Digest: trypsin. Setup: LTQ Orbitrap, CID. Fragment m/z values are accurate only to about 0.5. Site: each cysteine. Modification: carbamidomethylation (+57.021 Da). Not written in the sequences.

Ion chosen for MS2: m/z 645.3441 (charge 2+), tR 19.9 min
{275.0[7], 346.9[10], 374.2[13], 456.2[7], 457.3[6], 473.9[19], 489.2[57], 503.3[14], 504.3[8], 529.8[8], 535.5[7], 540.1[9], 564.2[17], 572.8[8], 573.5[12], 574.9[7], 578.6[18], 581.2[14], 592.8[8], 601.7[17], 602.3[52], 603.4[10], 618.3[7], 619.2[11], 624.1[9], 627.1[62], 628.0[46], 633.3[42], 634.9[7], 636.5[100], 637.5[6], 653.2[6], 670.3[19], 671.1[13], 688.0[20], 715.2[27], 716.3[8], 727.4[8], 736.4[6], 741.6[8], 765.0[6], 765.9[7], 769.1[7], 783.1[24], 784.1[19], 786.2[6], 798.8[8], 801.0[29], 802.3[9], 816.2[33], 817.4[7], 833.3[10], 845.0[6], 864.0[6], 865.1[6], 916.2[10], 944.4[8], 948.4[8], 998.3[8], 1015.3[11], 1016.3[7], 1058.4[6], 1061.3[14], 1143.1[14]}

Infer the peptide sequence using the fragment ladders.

The precursor at m/z 645.3441, charge 2+, has a neutral mass of 1288.674 Da.

y ladder, starting at 19.018 for water plus a proton, read from the C-terminus:
y2 275.0: +256.0 = a gap consistent with K/Q + K/Q
y3 374.2: +99.2 = V
y4 489.2: +115.0 = D
y5 602.3: +113.1 = L/I
y6 715.2: +112.9 = L/I
y7 816.2: +101.0 = T
y8 944.4: +128.2 = K/Q
y9 1058.4: +114.0 = N
MH+ exceeds the last y ion by 231.3, corresponding to a gap, perhaps A + C(+57.02)

From a start of one proton (1.007), the b ions read from the N-terminal end:
b ion 473.9: +472.9 = an unread stretch
b ion 574.9: +101.0 = T
b ion 688.0: +113.1 = L/I
b ion 916.2: +228.2 = a gap, perhaps D + L/I, or E + V, or M + P, or N + N
b ion 1015.3: +99.1 = V
From the end of the b ladder to the whole peptide (MH+, less water): 256.4 = a gap consistent with K/Q + K/Q

Putting the steps together: {231.3}N(K/Q)TLLDV{256.0}. This is not a full sequence. L = Leu or Ile.

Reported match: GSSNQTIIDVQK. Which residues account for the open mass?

The gap of 231.3 is GSS, calculated 231.086.
The gap of 256.0 is QK, calculated 256.154.
The peptide's calculated mass is 1288.662 Da.

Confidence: 0.90
Interpreted peaks: y2 (275.0) | y3 (374.2) | b5 (473.9) | y4 (489.2) | y9++ (529.8) | b6 (574.9) | y5 (602.3) | y5 M+1 (603.4) | prec-H2O++ (636.5) | b7 (688.0) | y6 (715.2) | y6 M+1 (716.3) | b8-H2O (783.1) | y7 (816.2) | y7 M+1 (817.4) | b9 (916.2) | y8 (944.4) | b10-NH3 (998.3) | b10 (1015.3) | b10 M+1 (1016.3) | y9 (1058.4)